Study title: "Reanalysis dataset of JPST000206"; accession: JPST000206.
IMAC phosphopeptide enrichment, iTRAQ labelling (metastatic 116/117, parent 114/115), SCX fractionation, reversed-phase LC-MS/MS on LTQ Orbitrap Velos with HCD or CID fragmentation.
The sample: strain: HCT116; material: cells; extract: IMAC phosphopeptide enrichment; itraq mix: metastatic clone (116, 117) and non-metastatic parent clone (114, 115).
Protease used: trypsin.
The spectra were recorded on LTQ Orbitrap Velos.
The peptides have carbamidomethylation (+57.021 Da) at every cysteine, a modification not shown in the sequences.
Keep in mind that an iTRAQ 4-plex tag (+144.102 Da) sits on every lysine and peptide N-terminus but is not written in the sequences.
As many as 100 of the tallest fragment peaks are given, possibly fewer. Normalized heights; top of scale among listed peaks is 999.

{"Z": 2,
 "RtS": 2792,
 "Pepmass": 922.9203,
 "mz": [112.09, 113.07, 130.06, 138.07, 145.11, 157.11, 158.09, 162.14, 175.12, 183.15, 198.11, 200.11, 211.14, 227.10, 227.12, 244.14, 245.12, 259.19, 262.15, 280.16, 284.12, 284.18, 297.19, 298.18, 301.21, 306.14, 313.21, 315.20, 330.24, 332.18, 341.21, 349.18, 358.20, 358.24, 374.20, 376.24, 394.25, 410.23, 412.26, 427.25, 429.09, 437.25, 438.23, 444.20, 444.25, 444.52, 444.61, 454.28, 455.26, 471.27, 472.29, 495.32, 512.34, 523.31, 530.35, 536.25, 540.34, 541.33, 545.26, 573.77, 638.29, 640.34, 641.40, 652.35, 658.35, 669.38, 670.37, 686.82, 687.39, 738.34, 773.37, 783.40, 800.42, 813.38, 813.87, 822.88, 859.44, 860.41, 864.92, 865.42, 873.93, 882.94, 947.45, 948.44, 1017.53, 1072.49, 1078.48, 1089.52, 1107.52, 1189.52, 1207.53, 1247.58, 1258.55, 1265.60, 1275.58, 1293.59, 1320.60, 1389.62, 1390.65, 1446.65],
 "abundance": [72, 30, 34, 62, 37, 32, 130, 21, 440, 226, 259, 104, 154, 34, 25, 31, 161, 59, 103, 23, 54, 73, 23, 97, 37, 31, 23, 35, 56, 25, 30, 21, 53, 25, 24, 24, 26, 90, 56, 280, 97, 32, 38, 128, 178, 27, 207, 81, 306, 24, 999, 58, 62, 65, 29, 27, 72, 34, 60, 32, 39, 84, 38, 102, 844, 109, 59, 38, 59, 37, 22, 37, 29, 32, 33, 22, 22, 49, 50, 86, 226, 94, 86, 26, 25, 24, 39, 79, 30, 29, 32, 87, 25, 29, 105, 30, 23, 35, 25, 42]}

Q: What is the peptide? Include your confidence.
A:
1. RGS(ph)LEMSSDGEPLSR [98%]

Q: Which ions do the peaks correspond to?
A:
ion	m/z
y1 +R	175.12
y2 +S	262.15
y4 +PL	472.29
y6 +GE	658.35
y7 +D	773.37
y8 +S	860.41
y9 +S	947.45
y10 +M	1078.48
y11 +E	1207.53
y12 +L	1320.60
b1 +R	301.21
b2 +G	358.24
y1-H2O	157.11
y1-NH3	158.09
y2-H2O	244.14
y2-NH3	245.12
y3-NH3	358.20
y4-H2O	454.28
y4-NH3	455.26
y6-H2O	640.34
y11-H2O	1189.52
y13-H3PO4	1389.62
y14-H3PO4	1446.65
b2-NH3	341.21
b3-H3PO4	427.25
b4-H3PO4	540.34
b5-H3PO4	669.38
b6-H3PO4	800.42
b9-H3PO4	1089.52
b9-H3PO4^2	545.26
b10-H3PO4^2	573.77
b11-H3PO4	1275.58
b12-H3PO4^2	686.82
a2	330.24
prec-H3PO4^2	873.93
int. PL-CO	183.15
int. PL	211.14
int. EP	227.10
int. PLS-H2O	280.16
int. GEP	284.12
int. PLS	298.18
imm R-NH3	112.09
cleaved tag	145.11

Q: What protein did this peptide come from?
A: Zinc finger protein AEBP2 (AEBP2, Q6ZN18), residues 204 to 218.

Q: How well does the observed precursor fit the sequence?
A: The theoretical value, m/z 922.9201, yields a relative error of +0.2 ppm.